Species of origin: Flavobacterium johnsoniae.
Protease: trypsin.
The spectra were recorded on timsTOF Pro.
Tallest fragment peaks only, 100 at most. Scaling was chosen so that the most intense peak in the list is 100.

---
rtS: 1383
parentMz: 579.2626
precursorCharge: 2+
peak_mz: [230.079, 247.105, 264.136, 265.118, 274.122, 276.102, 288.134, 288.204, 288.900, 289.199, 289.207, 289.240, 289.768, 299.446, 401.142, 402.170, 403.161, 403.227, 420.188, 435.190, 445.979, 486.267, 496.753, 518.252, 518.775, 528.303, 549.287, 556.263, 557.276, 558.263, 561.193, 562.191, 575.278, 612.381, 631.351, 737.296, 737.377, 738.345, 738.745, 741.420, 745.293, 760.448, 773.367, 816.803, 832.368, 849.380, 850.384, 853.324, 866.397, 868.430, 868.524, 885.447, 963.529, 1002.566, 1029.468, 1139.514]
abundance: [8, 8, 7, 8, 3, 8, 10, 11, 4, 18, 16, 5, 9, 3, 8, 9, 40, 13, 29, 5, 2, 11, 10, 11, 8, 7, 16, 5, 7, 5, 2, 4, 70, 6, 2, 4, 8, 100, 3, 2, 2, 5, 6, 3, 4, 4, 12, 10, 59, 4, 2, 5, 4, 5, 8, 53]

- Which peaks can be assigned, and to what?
  264.136 (a(2)); 274.122 (b(2)-18); 288.204 (y(2)); 402.170 (b(3)-18); 403.161 (b(3)-17); 403.227 (y(3)); 420.188 (b(3)); 518.252 (y(4)); 557.276 (y(5)-18); 575.278 (y(5)); 737.296 (b(6)-18); 738.345 (y(6)); 849.380 (y(7)-17); 866.397 (y(7)); 1029.468 (y(8))

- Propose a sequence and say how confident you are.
    QYQYGDDIR 0.99

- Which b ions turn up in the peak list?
  b3.